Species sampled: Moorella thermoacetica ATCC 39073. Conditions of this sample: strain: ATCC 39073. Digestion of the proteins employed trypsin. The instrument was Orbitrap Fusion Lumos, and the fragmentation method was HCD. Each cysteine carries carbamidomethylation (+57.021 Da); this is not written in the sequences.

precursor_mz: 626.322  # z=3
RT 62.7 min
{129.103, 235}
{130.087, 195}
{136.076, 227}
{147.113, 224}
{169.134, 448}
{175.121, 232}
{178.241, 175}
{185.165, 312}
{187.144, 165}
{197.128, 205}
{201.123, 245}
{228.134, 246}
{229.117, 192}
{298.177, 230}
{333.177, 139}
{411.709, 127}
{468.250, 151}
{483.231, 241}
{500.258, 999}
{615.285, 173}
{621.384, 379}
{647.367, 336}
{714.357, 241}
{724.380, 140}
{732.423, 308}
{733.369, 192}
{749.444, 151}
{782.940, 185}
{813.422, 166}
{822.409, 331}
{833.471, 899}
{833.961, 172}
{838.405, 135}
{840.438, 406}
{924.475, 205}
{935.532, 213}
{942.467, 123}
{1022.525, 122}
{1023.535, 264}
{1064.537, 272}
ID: GRPGDPLELEVVDPGGNR [90%]
Modifications: none
Calculated mass: 1875.9439 Da
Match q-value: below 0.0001
Residues whose order the peaks leave open: G1-D5, P6-E8, P14-N17
Labelled peaks:
175.121	y(1)
411.709	b(8) 2+
468.250	b(9) 2+
483.231	b(5)
500.258	y(5)
615.285	y(6)
714.357	y(7)
813.422	y(8)
822.409	b(8)
942.467	y(9)
1064.537	b(10)